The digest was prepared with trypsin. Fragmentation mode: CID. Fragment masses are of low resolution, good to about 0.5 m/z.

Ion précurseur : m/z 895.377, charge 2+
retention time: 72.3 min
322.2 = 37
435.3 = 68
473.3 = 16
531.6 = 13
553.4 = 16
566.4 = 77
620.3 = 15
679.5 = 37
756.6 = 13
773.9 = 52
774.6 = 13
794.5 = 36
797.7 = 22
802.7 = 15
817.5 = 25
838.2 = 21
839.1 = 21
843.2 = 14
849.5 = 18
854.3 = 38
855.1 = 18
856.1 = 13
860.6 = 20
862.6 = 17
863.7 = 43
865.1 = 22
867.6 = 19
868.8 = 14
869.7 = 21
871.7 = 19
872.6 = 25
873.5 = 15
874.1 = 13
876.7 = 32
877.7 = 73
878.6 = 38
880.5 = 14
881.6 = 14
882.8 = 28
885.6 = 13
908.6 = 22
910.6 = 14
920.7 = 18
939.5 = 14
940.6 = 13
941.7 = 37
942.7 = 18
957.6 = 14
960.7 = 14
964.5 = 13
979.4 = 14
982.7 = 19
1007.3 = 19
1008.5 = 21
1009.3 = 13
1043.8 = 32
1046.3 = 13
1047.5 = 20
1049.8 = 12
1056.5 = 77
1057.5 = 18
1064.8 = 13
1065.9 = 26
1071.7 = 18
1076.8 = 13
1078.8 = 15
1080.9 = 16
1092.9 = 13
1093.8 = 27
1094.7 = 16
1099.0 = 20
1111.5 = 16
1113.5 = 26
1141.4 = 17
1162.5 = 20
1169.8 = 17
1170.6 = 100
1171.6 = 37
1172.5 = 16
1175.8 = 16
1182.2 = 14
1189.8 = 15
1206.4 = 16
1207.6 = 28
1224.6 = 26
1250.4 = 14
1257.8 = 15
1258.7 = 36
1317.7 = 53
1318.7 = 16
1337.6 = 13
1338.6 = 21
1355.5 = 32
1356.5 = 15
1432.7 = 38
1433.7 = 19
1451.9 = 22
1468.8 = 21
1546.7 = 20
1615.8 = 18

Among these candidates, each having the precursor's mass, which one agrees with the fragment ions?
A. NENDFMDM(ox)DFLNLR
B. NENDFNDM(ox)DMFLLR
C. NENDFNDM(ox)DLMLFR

C fits best. Matched b and y fragment ions: 9 for A, 15 for B and 21 for C.

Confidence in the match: near certain
Ion assignments:
1170.6,y9+
566.4,y4+
1056.5,y8+
435.3,y3+
1317.7,y10+
773.9,y12++
1432.7,y11+
322.2,y2+
679.5,y5+
941.7,y7+
1171.6,y9+ M+1
794.5,y6+
1355.5,b11+
1207.6,b10-NH3+
1224.6,b10+
1468.8,b12+
1338.6,b11-NH3+
1546.7,y12+
1433.7,y11+ M+1
942.7,y7+ M+1
1057.5,y8+ M+1
1615.8,b13+
849.5,b7+
1111.5,b9+
1318.7,y10+ M+1
1206.4,b10-H2O+
473.3,b4+
1356.5,b11+ M+1
620.3,b5+
979.4,b8-NH3+
1337.6,b11-H2O+